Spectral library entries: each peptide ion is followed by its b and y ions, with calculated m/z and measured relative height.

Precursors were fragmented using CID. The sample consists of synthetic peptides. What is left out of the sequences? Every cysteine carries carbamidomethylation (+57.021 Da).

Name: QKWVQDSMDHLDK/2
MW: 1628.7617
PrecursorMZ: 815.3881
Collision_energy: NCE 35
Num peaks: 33
257.161 2 b2
262.140 9 y2
375.224 14 y3
379.679 2 y6(2+)
423.195 1 y7(2+)
443.240 18 b3
502.237 3 b8(2+)
512.283 100 y4
542.309 11 b4
544.737 1 y9(2+)
559.750 1 b9(2+)
594.272 3 y10(2+)
627.310 17 y5
628.280 6 b10(2+)
670.367 12 b5
684.822 9 b11(2+)
687.311 34 y11(2+)
742.335 75 b12(2+)
751.359 49 y12(2+)
758.350 15 y6
785.394 45 b6
845.382 71 y7
872.426 4 b7
960.409 43 y8
1003.467 3 b8
1088.468 56 y9
1118.494 50 b9
1187.536 37 y10
1255.552 7 b10
1368.636 9 b11
1373.615 63 y11
1483.663 7 b12
1501.710 1 y12

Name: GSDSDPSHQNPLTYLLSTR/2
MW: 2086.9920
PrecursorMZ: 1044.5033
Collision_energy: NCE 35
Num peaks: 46
347.120 1 b4
363.199 6 y3
456.178 1 b9(2+)
462.147 1 b5
476.283 6 y4
513.200 1 b10(2+)
532.311 1 y9(2+)
559.199 1 b6
589.332 8 y10(2+)
589.367 8 y5
646.231 3 b7
653.362 2 y11(2+)
721.891 13 y12(2+)
750.323 1 b14(2+)
752.430 11 y6
765.407 5 y13(2+)
783.290 9 b8
806.866 2 b15(2+)
813.934 100 y14(2+)
853.478 10 y7
863.408 3 b16(2+)
871.447 5 y15(2+)
906.924 9 b17(2+)
911.349 11 b9
914.963 15 y16(2+)
957.447 3 b18(2+)
966.562 7 y8
972.477 13 y17(2+)
1025.392 12 b10
1063.615 34 y9
1122.445 1 b11
1177.658 27 y10
1235.529 3 b12
1305.716 17 y11
1336.576 3 b13
1442.775 4 y12
1499.640 2 b14
1529.807 1 y13
1612.724 3 b15
1626.860 2 y14
1725.808 3 b16
1741.887 1 y15
1812.840 1 b17
1828.919 1 y16
1913.888 3 b18
1943.946 1 y17

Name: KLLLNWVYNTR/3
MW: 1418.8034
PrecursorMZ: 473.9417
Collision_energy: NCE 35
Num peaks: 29
175.119 1 y1
195.608 1 y3(2+)
242.186 1 b2
276.167 2 y2
277.140 13 y4(2+)
326.674 8 y5(2+)
355.270 2 b3
384.742 13 b6(2+)
390.210 11 y3
419.714 3 y6(2+)
434.276 82 b7(2+)
468.354 3 b4
476.735 1 y7(2+)
515.808 4 b8(2+)
533.277 1 y8(2+)
553.273 100 y4
572.829 3 b9(2+)
582.397 4 b5
589.819 2 y9(2+)
623.353 1 b10(2+)
646.362 3 y10(2+)
652.341 8 y5
768.477 23 b6
838.421 1 y6
867.545 7 b7
952.464 1 y7
1030.608 1 b8
1065.548 1 y8
1178.632 1 y9

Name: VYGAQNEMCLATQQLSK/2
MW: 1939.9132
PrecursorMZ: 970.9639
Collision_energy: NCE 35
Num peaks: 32
320.160 4 b3
347.229 9 y3
391.198 4 b4
475.287 29 y4
519.256 10 b5
590.297 1 y10(2+)
603.346 29 y5
633.299 7 b6
704.394 100 y6
711.839 1 y12(2+)
762.342 17 b7
775.431 93 y7
811.387 12 y14(2+)
839.898 43 y15(2+)
888.515 41 y8
893.382 16 b8
921.430 24 y16(2+)
1048.546 80 y9
1053.413 11 b9
1166.497 25 b10
1179.586 73 y10
1237.534 36 b11
1308.629 28 y11
1338.582 8 b12
1422.672 53 y12
1466.640 17 b13
1550.730 13 y13
1594.699 8 b14
1621.767 1 y14
1678.789 5 y15
1707.783 11 b15
1794.815 3 b16

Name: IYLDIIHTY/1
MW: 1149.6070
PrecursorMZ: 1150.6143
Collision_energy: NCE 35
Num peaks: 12
390.239 2 b3
420.188 29 y3
505.266 15 b4
533.272 10 y4
618.350 25 b5
646.356 9 y5
731.434 17 b6
761.383 6 y6
868.493 79 b7
874.467 6 y7
969.540 100 b8
1037.530 2 y8

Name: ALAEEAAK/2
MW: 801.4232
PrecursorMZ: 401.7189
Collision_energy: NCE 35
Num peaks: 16
147.113 4 y1
185.128 66 b2
218.150 11 y2
256.166 1 b3
274.140 1 y5(2+)
289.187 1 y3
309.658 57 y6(2+)
366.200 12 y7(2+)
385.208 1 b4
418.230 1 y4
514.251 1 b5
547.272 1 y5
585.288 7 b6
618.309 100 y6
656.325 2 b7
731.393 1 y7

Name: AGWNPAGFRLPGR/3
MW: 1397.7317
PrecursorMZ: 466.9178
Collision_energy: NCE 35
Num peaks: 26
165.100 1 y3(2+)
175.119 1 y1
232.140 1 y2
299.693 1 y5(2+)
315.145 8 b3
329.193 1 y3
373.227 1 y6(2+)
401.738 5 y7(2+)
429.188 12 b4
437.256 5 y8(2+)
442.277 1 y4
479.238 1 b9(2+)
485.783 100 y9(2+)
526.241 1 b5
542.804 43 y10(2+)
584.307 1 b11(2+)
597.278 1 b6
598.378 2 y5
635.844 43 y11(2+)
654.299 1 b7
664.355 19 y12(2+)
745.447 1 y6
801.368 1 b8
802.468 1 y7
873.505 1 y8
970.558 1 y9

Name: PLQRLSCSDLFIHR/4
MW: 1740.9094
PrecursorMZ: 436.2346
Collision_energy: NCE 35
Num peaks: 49
142.425 1 y3(3+)
156.593 2 y2(2+)
175.119 8 y1
191.448 1 y4(3+)
211.144 6 b2
213.135 8 y3(2+)
229.143 2 y5(3+)
248.156 2 b4(2+)
286.669 18 y4(2+)
296.496 1 y7(3+)
304.698 1 b5(2+)
312.178 37 y2
339.203 4 b3
343.211 39 y5(2+)
348.214 2 b6(2+)
349.840 1 y8(3+)
378.850 1 y9(3+)
400.724 1 y6(2+)
416.545 1 y10(3+)
425.262 57 y3
428.229 7 b7(2+)
444.240 1 y7(2+)
468.579 2 y11(3+)
471.745 2 b8(2+)
495.304 2 b4
511.265 46 y12(3+)
523.273 6 b13(3+)
524.256 7 y8(2+)
529.258 100 b9(2+)
567.772 4 y9(2+)
572.330 35 y4
585.800 37 b10(2+)
608.388 2 b5
624.314 1 y10(2+)
659.335 12 b11(2+)
685.414 2 y5
695.420 2 b6
702.364 1 y11(2+)
715.877 1 b12(2+)
766.394 1 y12(2+)
784.406 1 b13(2+)
800.441 1 y6
855.451 1 b7
887.473 1 y7
942.483 1 b8
1047.504 1 y8
1057.510 2 b9
1170.594 2 b10
1317.662 1 b11

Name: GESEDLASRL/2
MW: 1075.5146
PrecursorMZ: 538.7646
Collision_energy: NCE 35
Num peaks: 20
187.071 5 b2
274.103 3 b3
280.182 1 y5(2+)
288.203 11 y2
337.695 1 y6(2+)
375.235 37 y3
402.217 1 y7(2+)
403.146 4 b4
446.272 69 y4
473.217 100 b9(2+)
510.254 1 y9(2+)
518.173 5 b5
559.356 16 y5
631.257 21 b6
674.383 24 y6
702.294 19 b7
789.326 6 b8
803.426 8 y7
890.458 22 y8
945.427 20 b9

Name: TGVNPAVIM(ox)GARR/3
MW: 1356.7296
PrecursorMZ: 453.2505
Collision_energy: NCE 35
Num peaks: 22
159.076 9 b2
166.114 1 y2(2+)
175.119 2 y1
230.143 2 y4(2+)
258.145 10 b3
331.220 1 y2
360.203 2 y6(2+)
372.188 9 b4
409.737 3 y7(2+)
445.255 17 y8(2+)
459.279 1 y4
469.241 1 b5
493.782 62 y9(2+)
540.278 4 b6
550.803 100 y10(2+)
592.316 2 b12(2+)
600.338 73 y11(2+)
606.314 1 y5
628.848 38 y12(2+)
639.346 1 b7
719.398 1 y6
752.430 1 b8

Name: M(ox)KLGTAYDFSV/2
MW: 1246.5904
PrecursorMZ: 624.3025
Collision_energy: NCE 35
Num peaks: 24
205.118 22 y2
274.149 1 b5(2+)
276.138 12 b2
352.187 12 y3
389.222 15 b3
391.199 1 b7(2+)
446.243 7 b4
448.713 10 b8(2+)
467.214 14 y4
522.247 17 b9(2+)
547.291 23 b5
550.785 1 y10(2+)
565.763 100 b10(2+)
618.328 2 b6
630.277 6 y5
701.314 10 y6
781.391 46 b7
802.362 10 y7
859.383 15 y8
896.418 49 b8
972.467 26 y9
1043.487 68 b9
1100.562 2 y10
1130.519 7 b10